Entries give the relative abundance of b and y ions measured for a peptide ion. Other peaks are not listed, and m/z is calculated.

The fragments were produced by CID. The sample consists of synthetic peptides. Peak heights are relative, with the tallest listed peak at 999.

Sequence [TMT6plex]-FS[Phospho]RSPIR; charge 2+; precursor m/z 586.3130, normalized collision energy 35
175.12 / 450 "y(1)"; 288.20 / 50 "y(2)"; 314.70 / 50 "y(5) 2+"; 377.24 / 470 "b(1)"; 385.26 / 969 "y(3)"
394.19 / 709 "b(4) 2+"; 398.20 / 20 "y(6) 2+"; 472.29 / 999 "y(4)"; 499.26 / 450 "b(6) 2+"; 544.24 / 150 "b(2)"
628.39 / 450 "y(5)"; 700.34 / 350 "b(3)"; 787.37 / 300 "b(4)"; 795.39 / 320 "y(6)"; 884.42 / 10 "b(5)"
997.51 / 939 "b(6)"

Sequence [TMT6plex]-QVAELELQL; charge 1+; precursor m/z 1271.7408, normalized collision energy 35
358.23 / 20 "b(1)"; 457.30 / 80 "b(2)"; 528.33 / 100 "b(3)"; 657.38 / 320 "b(4)"; 770.46 / 330 "b(5)"
899.50 / 889 "b(6)"; 914.52 / 10 "y(8)"; 1012.59 / 839 "b(7)"; 1140.65 / 999 "b(8)"

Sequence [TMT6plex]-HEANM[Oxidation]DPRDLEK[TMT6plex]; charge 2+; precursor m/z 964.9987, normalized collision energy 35
376.28 / 26 "y(1)"; 496.27 / 26 "b(2)"; 618.40 / 65 "y(3)"; 681.35 / 13 "b(4)"; 733.43 / 13 "y(4)"
777.36 / 13 "b(11) 2+"; 943.41 / 661 "b(6)"; 986.58 / 999 "y(6)"; 1311.59 / 39 "b(9)"; 1433.73 / 13 "y(10)"
1553.72 / 26 "b(11)"

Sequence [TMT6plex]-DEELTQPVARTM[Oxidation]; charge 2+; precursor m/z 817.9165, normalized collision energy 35
267.10 / 30 "y(2)"; 345.20 / 440 "b(1)"; 423.20 / 30 "y(3)"; 474.24 / 310 "b(2)"; 494.24 / 60 "y(4)"
593.31 / 20 "y(5)"; 603.28 / 659 "b(3)"; 684.87 / 749 "b(10) 2+"; 690.36 / 579 "y(6)"; 716.37 / 470 "b(4)"
735.39 / 390 "b(11) 2+"; 817.41 / 20 "b(5)"; 818.42 / 20 "y(7)"; 919.47 / 260 "y(8)"; 945.47 / 999 "b(6)"
1032.55 / 270 "y(9)"; 1042.53 / 50 "b(7)"; 1141.59 / 240 "b(8)"; 1161.59 / 190 "y(10)"; 1212.63 / 200 "b(9)"
1290.64 / 220 "y(11)"; 1368.73 / 10 "b(10)"

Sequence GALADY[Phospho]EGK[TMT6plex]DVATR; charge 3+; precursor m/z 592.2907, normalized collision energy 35
175.12 / 10 "y(1)"; 242.15 / 80 "b(3)"; 276.17 / 40 "y(2)"; 313.19 / 70 "b(4)"; 347.20 / 210 "y(3)"
428.21 / 30 "b(5)"; 446.27 / 100 "y(4)"; 459.78 / 40 "y(6) 2+"; 488.29 / 140 "y(7) 2+"; 552.81 / 180 "y(8) 2+"
561.30 / 230 "y(5)"; 607.79 / 90 "b(9) 2+"; 665.30 / 160 "b(10) 2+"; 671.24 / 20 "b(6)"; 674.33 / 240 "y(9) 2+"
714.83 / 250 "b(11) 2+"; 731.84 / 809 "y(10) 2+"; 750.35 / 70 "b(12) 2+"; 767.36 / 999 "y(11) 2+"; 800.29 / 50 "b(7)"
823.90 / 100 "y(12) 2+"; 857.31 / 20 "b(8)"

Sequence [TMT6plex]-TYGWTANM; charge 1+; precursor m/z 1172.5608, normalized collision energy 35
331.22 / 30 "b(1)"; 494.28 / 180 "b(2)"; 551.30 / 300 "b(3)"; 737.38 / 629 "b(4)"; 838.43 / 739 "b(5)"
842.35 / 50 "y(7)"; 909.47 / 669 "b(6)"; 1023.51 / 999 "b(7)"

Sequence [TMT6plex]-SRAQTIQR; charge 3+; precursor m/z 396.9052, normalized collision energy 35
175.12 / 200 "y(1)"; 208.63 / 17 "y(3) 2+"; 237.16 / 96 "b(2) 2+"; 259.16 / 17 "y(4) 2+"; 272.67 / 35 "b(3) 2+"
303.18 / 139 "y(2)"; 317.20 / 35 "b(1)"; 323.19 / 61 "y(5) 2+"; 336.70 / 61 "b(4) 2+"; 358.71 / 35 "y(6) 2+"
387.23 / 999 "b(5) 2+"; 416.26 / 156 "y(3)"; 436.76 / 35 "y(7) 2+"; 443.77 / 226 "b(6) 2+"; 473.30 / 52 "b(2)"
507.80 / 869 "b(7) 2+"; 517.31 / 678 "y(4)"; 544.34 / 70 "b(3)"; 645.37 / 35 "y(5)"; 716.40 / 35 "y(6)"
886.53 / 17 "b(6)"

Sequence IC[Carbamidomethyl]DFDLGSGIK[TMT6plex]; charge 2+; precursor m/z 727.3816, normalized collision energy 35
274.12 / 70 "b(2)"; 376.28 / 869 "y(1)"; 389.15 / 80 "b(3)"; 402.26 / 20 "y(6) 2+"; 489.36 / 330 "y(2)"
533.31 / 20 "y(8) 2+"; 536.22 / 50 "b(4)"; 546.38 / 400 "y(3)"; 590.82 / 20 "y(9) 2+"; 633.41 / 549 "y(4)"
651.24 / 260 "b(5)"; 670.84 / 130 "y(10) 2+"; 690.43 / 999 "y(5)"; 764.33 / 310 "b(6)"; 803.52 / 410 "y(6)"
821.35 / 200 "b(7)"; 908.38 / 220 "b(8)"; 918.55 / 260 "y(7)"; 965.40 / 120 "b(9)"; 1065.61 / 80 "y(8)"
1078.49 / 509 "b(10)"; 1180.64 / 280 "y(9)"

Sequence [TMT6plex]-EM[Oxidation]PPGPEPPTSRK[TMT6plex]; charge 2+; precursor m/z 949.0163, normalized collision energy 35
359.21 / 170 "b(1)"; 376.28 / 60 "y(1)"; 457.78 / 50 "y(6) 2+"; 506.25 / 150 "b(2)"; 532.38 / 10 "y(2)"
599.34 / 20 "y(9) 2+"; 603.30 / 20 "b(3)"; 619.41 / 30 "y(3)"; 647.87 / 80 "y(10) 2+"; 696.40 / 260 "y(11) 2+"
720.46 / 10 "y(4)"; 757.38 / 40 "b(5)"; 761.38 / 60 "b(12) 2+"; 769.91 / 220 "y(12) 2+"; 817.51 / 30 "y(5)"
854.43 / 20 "b(6)"; 914.56 / 999 "y(6)"; 983.47 / 380 "b(7)"; 1140.66 / 70 "y(8)"; 1197.68 / 50 "y(9)"
1278.62 / 10 "b(10)"; 1294.73 / 80 "y(10)"; 1391.78 / 290 "y(11)"; 1521.76 / 30 "b(12)"; 1538.82 / 20 "y(12)"